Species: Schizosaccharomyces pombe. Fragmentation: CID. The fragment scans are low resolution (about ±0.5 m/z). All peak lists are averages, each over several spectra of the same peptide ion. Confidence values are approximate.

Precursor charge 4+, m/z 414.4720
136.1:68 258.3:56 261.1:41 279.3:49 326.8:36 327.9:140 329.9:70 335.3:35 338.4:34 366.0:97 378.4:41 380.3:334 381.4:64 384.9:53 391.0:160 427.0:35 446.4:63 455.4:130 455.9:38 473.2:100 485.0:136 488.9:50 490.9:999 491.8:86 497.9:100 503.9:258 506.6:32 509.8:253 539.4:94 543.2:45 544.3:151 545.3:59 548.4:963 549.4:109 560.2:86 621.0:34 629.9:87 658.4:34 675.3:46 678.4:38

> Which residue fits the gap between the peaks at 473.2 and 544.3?
The peaks are 71.1 apart, matching alanine (A) with residue mass 71.0.

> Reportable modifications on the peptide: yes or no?
None.

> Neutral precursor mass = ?
That works out to 1653.859 Da: (m/z − 1.00728) × 4.

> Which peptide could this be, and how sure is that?
KGPNYDAEHVAAVRK - 99%

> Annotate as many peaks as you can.
136.1	imm(Y)
366.0	y10(3+)
391.0	y7(2+)
455.4	y8(2+)
473.2	y4
490.9	y9(2+)
506.6	b9(2+)
509.8	y14(3+)
539.4	y10-H2O(2+)
543.2	b5-NH3
544.3	y5
545.3	y5 M+1
548.4	y10(2+)
560.2	b5
629.9	y11(2+)
675.3	b6

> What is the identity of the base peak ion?
m/z 490.9 is y9(2+): the last 9 residues (AEHVAAVRK), charge 2+.